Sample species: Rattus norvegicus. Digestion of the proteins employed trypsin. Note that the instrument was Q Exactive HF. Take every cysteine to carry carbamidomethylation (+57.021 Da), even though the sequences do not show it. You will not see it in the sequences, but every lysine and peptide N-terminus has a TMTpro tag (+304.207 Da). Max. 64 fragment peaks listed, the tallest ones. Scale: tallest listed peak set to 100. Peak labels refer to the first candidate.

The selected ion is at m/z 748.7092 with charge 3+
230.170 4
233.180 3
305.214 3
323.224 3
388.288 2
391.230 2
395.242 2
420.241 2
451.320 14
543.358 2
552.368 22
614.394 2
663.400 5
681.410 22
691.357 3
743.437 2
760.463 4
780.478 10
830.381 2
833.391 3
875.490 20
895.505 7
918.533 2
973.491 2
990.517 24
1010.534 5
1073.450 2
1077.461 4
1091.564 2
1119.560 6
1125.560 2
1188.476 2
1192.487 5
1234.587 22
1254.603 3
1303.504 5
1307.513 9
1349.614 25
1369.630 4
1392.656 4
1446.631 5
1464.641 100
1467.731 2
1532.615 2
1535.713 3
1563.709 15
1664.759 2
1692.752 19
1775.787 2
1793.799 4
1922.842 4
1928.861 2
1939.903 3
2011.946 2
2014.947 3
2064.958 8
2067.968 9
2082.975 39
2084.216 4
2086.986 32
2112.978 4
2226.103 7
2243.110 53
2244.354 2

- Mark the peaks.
  y1 +K = 451.32, y2 +T = 552.37, y3 +E = 681.41, y4 +V = 780.48, y5 +D = 895.51, y6 +D = 1010.53, y7 +D = 1125.56, y8 +E = 1254.60, y9 +D = 1369.63, b4 = 760.46, b5 +D = 875.49, b6 +D = 990.52, b7 +E = 1119.56, b8 +D = 1234.59, b9 +D = 1349.61, b10 +D = 1464.64, b11 +V = 1563.71, b12 +E = 1692.75, b13 +T = 1793.80, y3-H2O = 663.40, b2-NH3 = 543.36, b3-NH3 = 614.39, b4-NH3 = 743.44, b6-NH3 = 973.49, b10-H2O = 1446.63, b13-H2O = 1775.79, a7 = 1091.56, a11 = 1535.71, a12 = 1664.76, cleaved tag = 305.21

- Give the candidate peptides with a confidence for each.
  1. RVAEDDEDDDVETK (99%)